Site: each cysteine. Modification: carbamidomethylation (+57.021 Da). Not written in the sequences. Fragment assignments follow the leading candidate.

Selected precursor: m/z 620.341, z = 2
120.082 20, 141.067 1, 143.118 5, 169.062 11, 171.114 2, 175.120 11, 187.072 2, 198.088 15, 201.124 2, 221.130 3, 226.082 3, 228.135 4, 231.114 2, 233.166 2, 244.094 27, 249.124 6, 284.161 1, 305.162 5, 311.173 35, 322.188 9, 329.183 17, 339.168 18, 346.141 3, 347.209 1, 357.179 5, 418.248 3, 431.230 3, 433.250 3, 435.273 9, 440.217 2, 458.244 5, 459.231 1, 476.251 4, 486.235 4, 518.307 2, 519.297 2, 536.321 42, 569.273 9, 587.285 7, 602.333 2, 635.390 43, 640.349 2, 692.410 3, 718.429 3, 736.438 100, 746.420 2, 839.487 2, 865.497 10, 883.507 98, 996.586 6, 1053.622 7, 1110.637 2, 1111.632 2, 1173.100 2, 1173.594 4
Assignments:
  175.120 y1 +R
  322.188 y2 +F
  435.273 y3 +L
  536.321 y4 +T
  635.390 y5 +V
  736.438 y6 +T
  883.507 y7 +F
  996.586 y8 +L
  1053.622 y9 +G
  1110.637 y10 +G
  187.072 b2 +EG
  244.094 b3 +G
  357.179 b4 +L
  305.162 y2-NH3
  418.248 y3-NH3
  518.307 y4-H2O
  519.297 y4-NH3
  718.429 y6-H2O
  865.497 y7-H2O
  433.250 y7-H2O²⁺
  169.062 b2-H2O
  226.082 b3-H2O
  339.168 b4-H2O
  486.235 b5-H2O
  587.285 b6-H2O
  329.183 a4
  143.118 int GL-CO
  171.114 int GL
  201.124 int TV
  221.130 int FT-CO
  228.135 int GGL
  231.114 int FT-H2O
  249.124 int FT
  120.082 immonium F
  1111.632 y10 iso1
Proposed sequence: EGGLFTVTLFR
Estimated confidence: 0.99
Modified residues: none; Chemical formula: C58H90N14O16; Theoretical neutral mass: 1238.6659 Da; Protein: V-type proton ATPase subunit C 2 (ATP6V1C2, Q8NEY4); Protein positions: 220-230; Species: Homo sapiens; Order not shown by the fragments: none

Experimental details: The origin of the sample is Homo sapiens. Protease: trypsin. Which fragmentation method? HCD.